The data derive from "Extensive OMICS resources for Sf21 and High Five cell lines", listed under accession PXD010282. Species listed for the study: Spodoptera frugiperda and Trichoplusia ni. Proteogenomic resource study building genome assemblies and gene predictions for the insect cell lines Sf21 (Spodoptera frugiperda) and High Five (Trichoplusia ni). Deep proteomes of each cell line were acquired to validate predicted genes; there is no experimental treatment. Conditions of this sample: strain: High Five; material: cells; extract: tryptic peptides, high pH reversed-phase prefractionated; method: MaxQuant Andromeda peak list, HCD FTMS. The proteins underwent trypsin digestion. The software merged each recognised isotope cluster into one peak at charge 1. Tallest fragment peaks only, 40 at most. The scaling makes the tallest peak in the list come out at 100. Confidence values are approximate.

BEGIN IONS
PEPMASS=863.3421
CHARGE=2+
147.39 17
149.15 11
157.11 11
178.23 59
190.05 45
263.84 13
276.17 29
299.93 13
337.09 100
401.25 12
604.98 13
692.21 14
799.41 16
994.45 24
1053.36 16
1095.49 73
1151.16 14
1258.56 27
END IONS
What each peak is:
  276.17 y2
  994.45 y9
  1095.49 y10
  1258.56 y11
  190.05 b1
  337.09 b2
  157.11 y1-H2O
Candidates, best first:
1. [+42.0106]-M[+15.9949]M[+15.9949]MYTGTSTEQDTR, probable
Formula: C67H108N18O29S3
Calculated monoisotopic mass: 1724.6692 Da
Precursor mass error: +0.3 ppm
Share of listed intensity explained: 61%
Bonds covered: 6 of 13
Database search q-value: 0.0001
Observed mass: 1724.670 Da
Stretches of unproven order: G6-D12, T13-R14